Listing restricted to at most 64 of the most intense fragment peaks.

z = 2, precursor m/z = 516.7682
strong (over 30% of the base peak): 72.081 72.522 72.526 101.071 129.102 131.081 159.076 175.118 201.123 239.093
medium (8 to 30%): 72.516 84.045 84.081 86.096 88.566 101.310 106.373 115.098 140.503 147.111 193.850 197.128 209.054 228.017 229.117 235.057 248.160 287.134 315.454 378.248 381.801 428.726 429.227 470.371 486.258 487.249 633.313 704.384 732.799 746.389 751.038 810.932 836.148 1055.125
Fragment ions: 84.045 imm. E-H2O | 84.081 imm. K-NH3 | 86.096 imm. L/I | 101.071 imm. Q | 129.102 y(1)-H2O | 131.081 a(2) | 147.111 y(1) | 159.076 b(2) | 248.160 y(2) | 287.134 b(3) | 428.726 y(7)-H2O++ | 487.249 y(4)-NH3 | 633.313 y(5)
Candidate sequences:
1. SAQLEQQTK - high
Modifications: none
Formula: C42H73N13O17
Calculated monoisotopic mass: 1031.5247 Da
Mass error: -2.8 ppm
Explained intensity: 39%
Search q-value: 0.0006

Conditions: The sample derives from Nitrospira moscoviensis. Sample details: run type: fraction series; strain: M-1; genome: NZ_CP011801.1; material: cells; medium: NOB mineral salts medium with nitrite; setting: membrane bioreactor, steady state; extract: soluble protein fraction, high pH reversed-phase fractionated; fraction: high pH fraction 8. The protease used was trypsin. Spectra from Q Exactive.